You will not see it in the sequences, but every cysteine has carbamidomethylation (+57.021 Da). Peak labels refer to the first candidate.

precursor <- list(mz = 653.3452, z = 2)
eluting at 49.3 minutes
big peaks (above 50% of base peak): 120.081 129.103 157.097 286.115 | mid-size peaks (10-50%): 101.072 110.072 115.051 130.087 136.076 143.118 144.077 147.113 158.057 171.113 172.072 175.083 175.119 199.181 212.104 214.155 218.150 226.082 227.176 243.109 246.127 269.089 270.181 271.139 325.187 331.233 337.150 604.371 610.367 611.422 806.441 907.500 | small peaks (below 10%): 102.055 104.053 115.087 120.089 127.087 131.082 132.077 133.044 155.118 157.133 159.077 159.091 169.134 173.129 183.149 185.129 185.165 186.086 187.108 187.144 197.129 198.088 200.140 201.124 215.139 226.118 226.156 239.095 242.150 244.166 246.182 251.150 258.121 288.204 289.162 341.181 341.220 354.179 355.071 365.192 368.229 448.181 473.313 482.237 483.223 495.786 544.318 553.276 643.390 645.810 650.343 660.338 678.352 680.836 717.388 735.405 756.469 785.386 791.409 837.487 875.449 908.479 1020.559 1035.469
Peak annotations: 101.072 immonium Q, 104.053 immonium M, 129.103 y_1-H2O, 130.087 y_1-NH3, 147.113 y_1, 158.057 b_1, 200.140 y_2-H2O, 201.124 y_2-NH3, 218.150 y_2, 258.121 a_2, 269.089 b_2-NH3, 286.115 b_2, 331.233 y_3, 482.237 b_4-H2O, 483.223 b_4-NH3, 553.276 b_5-H2O, 604.371 y_6, 717.388 y_7-H2O, 735.405 y_7, 806.441 y_8, 907.500 y_9, 1020.559 y_10
Proposed peptide: [+43.0058]-NQLTAMSSVLAK (near certain, 99%)
Monoisotopic mass: 1304.6758 Da | Precursor mass error: +0.0 ppm | Intensity explained: 37% | Protein match: Eukaryotic translation initiation factor 3 subunit A (EIF3A, Q14152) | Observed mass: 1304.676 Da

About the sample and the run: Origin (species): Homo sapiens. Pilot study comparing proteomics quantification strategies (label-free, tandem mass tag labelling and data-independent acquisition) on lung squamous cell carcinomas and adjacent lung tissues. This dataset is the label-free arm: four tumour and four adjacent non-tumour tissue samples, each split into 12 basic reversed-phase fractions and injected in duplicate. Recorded for this sample: material: lung tissue; clinical group: lung squamous cell carcinoma tumor; method: label-free LC-MS/MS, Q Exactive, basic reversed-phase fractionation; fraction: bRPLC fraction 01. Digestion of the proteins employed trypsin. Precursors were fragmented using HCD.